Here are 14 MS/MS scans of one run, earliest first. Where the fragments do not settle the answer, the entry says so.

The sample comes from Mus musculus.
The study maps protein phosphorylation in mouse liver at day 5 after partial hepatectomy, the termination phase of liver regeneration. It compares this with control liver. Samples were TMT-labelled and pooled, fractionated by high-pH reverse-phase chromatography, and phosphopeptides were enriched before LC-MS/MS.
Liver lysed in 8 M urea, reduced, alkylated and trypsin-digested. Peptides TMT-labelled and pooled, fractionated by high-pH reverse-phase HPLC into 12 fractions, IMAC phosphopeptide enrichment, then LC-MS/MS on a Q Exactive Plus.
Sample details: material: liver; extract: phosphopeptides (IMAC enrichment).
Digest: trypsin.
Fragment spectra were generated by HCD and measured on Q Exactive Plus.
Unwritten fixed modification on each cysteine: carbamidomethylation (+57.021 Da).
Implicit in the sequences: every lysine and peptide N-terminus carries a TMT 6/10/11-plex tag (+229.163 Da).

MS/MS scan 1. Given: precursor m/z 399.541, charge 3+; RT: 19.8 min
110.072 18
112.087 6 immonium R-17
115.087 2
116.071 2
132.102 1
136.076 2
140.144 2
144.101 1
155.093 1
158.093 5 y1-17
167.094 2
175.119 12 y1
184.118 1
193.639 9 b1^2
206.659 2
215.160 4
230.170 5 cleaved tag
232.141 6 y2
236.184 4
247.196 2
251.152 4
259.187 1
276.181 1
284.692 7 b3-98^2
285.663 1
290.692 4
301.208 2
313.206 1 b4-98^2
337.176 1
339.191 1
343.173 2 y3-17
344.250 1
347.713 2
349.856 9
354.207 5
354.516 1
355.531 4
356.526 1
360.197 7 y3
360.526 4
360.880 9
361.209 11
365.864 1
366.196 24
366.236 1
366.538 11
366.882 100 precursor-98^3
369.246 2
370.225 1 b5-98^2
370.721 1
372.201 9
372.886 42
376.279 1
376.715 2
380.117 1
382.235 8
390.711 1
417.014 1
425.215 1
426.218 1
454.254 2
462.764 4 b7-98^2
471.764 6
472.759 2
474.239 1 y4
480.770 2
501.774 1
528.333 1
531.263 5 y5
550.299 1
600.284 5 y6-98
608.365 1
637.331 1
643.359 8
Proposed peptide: RLS(+79.97)GNQGR (99%)

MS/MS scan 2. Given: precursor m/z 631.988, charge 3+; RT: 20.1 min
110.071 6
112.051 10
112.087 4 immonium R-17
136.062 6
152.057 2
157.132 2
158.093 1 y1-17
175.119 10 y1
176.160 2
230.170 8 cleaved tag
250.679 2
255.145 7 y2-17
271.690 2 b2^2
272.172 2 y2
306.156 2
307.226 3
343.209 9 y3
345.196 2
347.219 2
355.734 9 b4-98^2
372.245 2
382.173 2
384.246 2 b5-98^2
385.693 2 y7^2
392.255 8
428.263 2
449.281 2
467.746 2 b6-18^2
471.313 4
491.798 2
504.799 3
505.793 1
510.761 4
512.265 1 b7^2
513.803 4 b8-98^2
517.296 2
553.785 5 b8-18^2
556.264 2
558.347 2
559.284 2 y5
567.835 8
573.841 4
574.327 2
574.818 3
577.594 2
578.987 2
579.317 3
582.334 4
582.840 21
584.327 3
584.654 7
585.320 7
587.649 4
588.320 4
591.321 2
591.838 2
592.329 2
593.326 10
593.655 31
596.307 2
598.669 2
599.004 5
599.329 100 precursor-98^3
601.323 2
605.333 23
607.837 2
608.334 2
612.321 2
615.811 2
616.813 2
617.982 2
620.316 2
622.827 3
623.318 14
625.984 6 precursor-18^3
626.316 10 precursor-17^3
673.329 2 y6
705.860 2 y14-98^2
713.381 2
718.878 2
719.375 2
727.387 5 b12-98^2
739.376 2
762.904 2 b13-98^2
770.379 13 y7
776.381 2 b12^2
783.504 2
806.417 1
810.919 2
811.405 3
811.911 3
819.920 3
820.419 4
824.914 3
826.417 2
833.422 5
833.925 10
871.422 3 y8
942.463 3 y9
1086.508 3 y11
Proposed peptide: RRVS(+79.97)GSATPNSEAPR (99%)

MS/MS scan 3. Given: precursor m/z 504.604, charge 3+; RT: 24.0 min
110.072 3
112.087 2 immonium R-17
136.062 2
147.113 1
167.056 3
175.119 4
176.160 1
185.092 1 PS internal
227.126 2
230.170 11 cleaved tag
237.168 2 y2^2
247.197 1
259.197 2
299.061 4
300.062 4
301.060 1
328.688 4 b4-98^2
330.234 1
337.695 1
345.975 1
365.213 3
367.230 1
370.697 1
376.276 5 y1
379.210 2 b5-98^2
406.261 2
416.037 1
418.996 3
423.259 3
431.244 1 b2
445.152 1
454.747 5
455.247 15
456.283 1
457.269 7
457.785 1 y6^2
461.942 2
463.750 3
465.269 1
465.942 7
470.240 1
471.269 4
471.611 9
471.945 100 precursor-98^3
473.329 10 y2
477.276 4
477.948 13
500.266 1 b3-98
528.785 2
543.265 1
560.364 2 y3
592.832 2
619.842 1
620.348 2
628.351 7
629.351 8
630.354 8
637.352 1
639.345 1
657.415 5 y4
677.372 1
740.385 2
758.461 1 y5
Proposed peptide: SNS(+79.97)RTPSPK (80%); alternatively S(+79.97)NSRTPSPK (15%)
Localization is not certain.

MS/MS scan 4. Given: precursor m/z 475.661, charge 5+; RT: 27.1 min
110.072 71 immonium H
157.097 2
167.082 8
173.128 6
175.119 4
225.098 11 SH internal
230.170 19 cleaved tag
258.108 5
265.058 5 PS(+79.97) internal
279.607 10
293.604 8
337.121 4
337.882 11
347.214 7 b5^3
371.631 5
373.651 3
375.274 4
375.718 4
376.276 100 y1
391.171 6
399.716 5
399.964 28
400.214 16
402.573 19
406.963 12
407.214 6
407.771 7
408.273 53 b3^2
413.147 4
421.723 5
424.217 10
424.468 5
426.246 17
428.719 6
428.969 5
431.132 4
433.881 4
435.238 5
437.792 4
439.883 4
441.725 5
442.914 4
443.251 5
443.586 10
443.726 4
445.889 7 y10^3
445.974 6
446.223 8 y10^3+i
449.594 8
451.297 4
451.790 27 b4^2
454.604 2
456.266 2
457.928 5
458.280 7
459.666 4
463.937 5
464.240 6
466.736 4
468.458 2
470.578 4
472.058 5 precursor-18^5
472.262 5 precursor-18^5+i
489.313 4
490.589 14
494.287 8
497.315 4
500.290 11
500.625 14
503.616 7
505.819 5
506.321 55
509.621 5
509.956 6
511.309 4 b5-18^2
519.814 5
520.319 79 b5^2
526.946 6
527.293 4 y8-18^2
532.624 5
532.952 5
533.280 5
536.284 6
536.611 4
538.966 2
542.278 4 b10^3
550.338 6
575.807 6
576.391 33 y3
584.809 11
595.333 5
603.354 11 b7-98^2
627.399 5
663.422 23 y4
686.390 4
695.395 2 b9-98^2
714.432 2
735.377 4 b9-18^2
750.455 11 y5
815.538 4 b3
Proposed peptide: KIDSHPS(+79.97)PSHSSTVK (90%); alternatively KIDSHPSPS(+79.97)HSSTVK (5%)
Localization is not certain.

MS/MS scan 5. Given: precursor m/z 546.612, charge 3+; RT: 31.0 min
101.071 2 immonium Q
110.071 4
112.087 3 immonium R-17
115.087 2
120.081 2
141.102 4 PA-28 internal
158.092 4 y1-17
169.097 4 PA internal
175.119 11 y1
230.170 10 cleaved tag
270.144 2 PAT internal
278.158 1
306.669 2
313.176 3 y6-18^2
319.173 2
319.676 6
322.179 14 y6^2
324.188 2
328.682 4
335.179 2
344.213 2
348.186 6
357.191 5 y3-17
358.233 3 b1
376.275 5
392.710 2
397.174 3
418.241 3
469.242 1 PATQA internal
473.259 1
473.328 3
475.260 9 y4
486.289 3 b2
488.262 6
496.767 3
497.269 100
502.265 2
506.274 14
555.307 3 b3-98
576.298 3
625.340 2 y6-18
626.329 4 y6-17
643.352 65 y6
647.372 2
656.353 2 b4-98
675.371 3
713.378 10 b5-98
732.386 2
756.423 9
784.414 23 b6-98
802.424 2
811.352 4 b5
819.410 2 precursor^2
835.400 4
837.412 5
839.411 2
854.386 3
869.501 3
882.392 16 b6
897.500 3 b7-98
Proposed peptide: QQS(+79.97)TGAIPATQAR (95%)

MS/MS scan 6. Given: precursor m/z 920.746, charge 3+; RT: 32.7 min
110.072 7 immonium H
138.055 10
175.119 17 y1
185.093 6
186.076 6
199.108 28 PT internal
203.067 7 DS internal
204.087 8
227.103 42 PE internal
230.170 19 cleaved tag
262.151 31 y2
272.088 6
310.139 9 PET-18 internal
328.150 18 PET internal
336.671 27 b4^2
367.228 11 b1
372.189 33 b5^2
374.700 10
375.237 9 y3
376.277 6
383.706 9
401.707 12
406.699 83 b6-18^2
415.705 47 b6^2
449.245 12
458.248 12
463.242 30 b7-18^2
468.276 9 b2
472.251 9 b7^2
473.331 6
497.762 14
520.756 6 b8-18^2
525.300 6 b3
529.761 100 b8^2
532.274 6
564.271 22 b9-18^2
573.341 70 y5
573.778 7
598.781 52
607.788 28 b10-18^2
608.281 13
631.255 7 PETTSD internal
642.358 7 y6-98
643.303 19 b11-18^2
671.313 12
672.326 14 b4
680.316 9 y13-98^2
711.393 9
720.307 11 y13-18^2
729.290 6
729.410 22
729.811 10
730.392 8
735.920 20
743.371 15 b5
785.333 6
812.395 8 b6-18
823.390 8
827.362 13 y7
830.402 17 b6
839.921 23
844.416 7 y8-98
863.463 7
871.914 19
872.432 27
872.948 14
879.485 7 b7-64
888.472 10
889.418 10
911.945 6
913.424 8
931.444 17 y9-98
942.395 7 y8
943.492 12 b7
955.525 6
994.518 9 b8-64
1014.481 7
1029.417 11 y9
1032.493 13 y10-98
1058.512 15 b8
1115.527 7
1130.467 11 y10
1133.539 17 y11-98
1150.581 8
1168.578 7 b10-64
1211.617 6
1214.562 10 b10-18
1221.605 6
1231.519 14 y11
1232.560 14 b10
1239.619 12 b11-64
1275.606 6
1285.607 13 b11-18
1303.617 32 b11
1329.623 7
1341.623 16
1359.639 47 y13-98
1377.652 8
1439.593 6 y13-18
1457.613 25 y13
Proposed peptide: HTGM(+15.99)ASIDSSAPETTSDSS(+79.97)PTLSR (95%)

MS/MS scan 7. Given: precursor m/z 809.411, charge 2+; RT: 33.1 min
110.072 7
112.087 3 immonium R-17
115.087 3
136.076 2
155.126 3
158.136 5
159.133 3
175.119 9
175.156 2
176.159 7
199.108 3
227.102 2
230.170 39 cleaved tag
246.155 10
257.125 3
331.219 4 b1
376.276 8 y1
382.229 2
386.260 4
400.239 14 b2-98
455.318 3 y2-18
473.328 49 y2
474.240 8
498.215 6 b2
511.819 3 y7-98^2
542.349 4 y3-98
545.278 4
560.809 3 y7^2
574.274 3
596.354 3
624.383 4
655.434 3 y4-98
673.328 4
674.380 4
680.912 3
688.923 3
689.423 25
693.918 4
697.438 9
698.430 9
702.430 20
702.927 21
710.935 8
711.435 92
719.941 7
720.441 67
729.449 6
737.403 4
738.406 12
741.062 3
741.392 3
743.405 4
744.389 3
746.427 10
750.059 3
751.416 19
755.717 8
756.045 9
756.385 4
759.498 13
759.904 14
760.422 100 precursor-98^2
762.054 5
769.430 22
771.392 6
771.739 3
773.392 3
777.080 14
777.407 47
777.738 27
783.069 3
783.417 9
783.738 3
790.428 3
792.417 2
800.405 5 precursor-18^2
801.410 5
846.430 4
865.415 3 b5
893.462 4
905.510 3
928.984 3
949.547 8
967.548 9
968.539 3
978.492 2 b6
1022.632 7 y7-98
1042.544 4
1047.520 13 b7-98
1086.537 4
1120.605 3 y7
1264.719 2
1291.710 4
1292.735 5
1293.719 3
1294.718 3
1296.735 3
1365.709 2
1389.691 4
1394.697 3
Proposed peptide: TS(+79.97)PNRLS(+79.97)PK (99%)

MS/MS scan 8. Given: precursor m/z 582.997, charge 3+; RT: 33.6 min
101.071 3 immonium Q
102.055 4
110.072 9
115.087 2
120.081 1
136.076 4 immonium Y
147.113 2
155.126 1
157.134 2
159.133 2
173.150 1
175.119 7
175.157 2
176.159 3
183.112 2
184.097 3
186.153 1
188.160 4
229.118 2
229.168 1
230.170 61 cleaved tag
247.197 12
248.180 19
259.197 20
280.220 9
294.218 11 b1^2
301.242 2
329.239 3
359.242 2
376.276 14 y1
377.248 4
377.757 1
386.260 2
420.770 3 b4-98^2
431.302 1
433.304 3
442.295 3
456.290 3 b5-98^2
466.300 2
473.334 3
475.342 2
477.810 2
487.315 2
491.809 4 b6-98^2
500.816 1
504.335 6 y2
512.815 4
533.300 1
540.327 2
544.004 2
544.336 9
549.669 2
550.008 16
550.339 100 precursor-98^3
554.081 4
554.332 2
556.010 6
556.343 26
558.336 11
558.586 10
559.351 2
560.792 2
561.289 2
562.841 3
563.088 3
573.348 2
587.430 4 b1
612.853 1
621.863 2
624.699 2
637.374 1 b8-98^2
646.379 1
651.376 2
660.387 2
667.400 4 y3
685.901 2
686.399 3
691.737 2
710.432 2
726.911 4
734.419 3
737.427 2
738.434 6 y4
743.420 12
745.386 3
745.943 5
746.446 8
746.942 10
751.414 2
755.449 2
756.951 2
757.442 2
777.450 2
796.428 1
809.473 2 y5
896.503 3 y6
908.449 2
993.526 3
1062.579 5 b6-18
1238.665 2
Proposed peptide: KPS(+79.97)SAAYQK (70%); alternatively KPSS(+79.97)AAYQK (25%)
Localization is not certain.

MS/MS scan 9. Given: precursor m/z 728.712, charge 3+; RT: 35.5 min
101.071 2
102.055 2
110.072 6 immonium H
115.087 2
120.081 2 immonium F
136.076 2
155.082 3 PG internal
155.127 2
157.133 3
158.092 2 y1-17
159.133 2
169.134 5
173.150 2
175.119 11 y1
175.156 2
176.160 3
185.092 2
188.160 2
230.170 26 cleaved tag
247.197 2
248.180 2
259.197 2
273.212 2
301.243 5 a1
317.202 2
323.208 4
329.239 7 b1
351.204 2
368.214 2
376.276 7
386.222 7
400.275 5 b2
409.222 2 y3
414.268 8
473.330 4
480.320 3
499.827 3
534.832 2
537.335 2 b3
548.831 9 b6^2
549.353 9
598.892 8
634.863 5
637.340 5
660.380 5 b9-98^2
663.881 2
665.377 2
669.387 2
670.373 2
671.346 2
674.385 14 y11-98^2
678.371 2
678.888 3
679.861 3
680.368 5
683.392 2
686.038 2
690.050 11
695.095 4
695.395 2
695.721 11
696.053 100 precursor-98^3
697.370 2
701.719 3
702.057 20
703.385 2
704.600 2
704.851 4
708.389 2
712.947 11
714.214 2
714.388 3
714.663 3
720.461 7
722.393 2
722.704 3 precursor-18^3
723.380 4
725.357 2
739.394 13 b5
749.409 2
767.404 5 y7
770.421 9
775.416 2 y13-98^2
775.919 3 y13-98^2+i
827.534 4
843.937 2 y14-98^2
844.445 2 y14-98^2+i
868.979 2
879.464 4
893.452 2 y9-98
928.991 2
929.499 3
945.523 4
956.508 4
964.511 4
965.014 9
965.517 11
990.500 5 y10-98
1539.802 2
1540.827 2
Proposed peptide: VAHSDKPGS(+79.97)TSAVSFR (95%)

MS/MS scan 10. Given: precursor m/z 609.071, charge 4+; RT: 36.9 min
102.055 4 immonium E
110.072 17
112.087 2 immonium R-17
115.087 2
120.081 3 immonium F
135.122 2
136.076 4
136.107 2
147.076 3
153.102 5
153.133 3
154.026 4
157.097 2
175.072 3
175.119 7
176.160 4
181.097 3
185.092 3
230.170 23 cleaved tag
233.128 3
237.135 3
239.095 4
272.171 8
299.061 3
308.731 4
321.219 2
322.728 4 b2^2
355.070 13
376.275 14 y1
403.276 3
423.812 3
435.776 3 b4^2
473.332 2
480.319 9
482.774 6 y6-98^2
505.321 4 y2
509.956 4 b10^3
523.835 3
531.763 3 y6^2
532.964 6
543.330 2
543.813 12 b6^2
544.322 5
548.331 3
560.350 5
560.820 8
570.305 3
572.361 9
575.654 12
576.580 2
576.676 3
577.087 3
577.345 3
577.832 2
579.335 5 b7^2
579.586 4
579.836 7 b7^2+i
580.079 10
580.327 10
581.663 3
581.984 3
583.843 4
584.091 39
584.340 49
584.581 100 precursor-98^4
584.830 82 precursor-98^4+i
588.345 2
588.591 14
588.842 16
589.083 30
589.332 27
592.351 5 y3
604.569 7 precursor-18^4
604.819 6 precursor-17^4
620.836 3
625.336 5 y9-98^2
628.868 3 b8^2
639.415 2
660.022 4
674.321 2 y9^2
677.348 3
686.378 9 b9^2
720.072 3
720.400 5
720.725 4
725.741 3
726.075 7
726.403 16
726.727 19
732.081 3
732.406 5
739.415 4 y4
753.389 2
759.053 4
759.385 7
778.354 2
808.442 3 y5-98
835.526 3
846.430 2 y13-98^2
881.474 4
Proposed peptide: GKPETDAVDRS(+79.97)FSEK (98%)

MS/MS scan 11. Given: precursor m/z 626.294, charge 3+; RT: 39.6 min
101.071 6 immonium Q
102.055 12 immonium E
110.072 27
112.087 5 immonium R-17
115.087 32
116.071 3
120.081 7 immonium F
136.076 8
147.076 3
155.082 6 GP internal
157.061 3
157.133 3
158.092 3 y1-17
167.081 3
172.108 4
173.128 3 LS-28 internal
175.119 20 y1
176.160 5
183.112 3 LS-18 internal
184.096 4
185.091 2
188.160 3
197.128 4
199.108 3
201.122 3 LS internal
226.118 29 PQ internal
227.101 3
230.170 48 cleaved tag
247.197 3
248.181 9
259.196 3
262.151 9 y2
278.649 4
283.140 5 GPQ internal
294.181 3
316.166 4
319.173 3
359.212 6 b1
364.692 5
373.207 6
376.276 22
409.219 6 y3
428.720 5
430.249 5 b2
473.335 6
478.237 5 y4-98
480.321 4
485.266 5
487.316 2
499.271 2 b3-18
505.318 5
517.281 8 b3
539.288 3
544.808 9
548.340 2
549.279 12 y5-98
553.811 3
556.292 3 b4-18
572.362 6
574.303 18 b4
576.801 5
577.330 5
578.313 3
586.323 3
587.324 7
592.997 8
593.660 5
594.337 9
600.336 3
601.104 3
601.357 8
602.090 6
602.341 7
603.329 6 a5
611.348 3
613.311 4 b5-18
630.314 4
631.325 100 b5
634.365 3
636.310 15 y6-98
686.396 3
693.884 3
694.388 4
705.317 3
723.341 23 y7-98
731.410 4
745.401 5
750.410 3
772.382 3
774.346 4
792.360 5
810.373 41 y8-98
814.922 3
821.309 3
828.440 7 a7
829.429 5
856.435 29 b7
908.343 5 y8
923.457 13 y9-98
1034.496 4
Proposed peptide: EASGGPQLSSSAS(+79.97)FSR (95%)

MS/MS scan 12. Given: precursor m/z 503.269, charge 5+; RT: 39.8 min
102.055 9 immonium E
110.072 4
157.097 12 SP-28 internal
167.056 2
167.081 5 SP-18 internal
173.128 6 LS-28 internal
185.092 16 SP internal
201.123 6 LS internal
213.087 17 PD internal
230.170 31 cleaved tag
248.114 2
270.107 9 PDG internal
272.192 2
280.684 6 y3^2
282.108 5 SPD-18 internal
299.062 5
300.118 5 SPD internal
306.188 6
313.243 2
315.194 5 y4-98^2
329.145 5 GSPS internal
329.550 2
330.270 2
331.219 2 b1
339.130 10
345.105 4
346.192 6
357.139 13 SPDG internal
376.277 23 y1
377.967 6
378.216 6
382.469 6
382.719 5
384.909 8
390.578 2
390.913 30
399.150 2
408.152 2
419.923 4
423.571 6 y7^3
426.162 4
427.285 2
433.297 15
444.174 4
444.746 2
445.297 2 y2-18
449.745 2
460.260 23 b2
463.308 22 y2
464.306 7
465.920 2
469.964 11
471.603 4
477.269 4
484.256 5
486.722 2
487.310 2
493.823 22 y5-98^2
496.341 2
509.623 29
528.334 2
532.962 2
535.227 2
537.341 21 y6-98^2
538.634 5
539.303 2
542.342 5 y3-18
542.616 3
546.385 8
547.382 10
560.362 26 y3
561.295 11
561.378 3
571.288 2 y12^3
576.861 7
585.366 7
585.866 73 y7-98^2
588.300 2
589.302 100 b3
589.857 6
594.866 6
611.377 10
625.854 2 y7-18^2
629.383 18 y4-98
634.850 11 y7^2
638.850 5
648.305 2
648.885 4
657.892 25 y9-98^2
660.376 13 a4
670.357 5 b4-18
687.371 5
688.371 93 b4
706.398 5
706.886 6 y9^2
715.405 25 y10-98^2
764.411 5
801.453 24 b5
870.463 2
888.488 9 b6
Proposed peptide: TEEVLSPDGSPSKS(+79.97)PSK (99%)

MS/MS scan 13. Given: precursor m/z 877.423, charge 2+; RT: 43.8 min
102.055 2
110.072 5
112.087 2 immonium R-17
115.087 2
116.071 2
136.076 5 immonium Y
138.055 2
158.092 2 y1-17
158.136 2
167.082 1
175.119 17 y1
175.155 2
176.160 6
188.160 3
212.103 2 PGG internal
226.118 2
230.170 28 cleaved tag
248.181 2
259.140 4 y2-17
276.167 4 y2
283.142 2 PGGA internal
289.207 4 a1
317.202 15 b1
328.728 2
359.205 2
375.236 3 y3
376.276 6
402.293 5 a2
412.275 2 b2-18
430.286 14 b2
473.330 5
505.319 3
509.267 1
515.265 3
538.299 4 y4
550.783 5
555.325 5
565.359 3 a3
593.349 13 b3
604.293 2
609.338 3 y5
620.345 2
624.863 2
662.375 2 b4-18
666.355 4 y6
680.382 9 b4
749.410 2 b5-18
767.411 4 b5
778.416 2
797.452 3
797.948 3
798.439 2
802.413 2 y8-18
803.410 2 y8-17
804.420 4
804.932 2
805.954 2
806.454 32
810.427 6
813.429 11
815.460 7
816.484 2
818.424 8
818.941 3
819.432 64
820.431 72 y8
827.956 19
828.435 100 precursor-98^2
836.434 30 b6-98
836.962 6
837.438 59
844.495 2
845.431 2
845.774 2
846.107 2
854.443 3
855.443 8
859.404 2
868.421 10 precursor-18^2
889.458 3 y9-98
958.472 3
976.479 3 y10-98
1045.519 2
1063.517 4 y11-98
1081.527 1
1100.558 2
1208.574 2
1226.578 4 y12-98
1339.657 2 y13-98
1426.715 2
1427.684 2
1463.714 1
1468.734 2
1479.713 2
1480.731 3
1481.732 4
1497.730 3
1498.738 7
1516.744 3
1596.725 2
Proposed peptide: SLYSSS(+79.97)PGGAYVTR (98%)

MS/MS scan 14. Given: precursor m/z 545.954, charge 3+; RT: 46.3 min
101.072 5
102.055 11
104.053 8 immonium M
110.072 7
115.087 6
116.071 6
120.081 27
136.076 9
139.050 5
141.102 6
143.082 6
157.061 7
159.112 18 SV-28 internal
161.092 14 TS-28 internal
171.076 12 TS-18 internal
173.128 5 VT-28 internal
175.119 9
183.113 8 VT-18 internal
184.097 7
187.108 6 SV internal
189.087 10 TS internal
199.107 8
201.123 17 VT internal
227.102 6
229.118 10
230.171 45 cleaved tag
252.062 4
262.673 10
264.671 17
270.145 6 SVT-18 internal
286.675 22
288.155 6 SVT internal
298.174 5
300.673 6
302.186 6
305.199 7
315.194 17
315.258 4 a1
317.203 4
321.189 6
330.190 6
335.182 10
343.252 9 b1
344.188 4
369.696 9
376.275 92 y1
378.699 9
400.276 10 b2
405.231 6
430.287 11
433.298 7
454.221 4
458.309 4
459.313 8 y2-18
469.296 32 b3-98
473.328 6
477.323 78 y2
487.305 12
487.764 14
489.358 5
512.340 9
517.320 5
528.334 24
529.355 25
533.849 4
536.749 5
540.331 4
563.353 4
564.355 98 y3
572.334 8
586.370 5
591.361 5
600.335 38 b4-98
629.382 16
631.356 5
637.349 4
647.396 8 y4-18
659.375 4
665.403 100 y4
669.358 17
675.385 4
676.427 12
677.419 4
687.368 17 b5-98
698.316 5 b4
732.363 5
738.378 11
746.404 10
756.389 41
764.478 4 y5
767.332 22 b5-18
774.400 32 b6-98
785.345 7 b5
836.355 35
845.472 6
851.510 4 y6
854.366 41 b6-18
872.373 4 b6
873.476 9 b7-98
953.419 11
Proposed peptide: IGS(+79.97)MSSVTSTK (99%)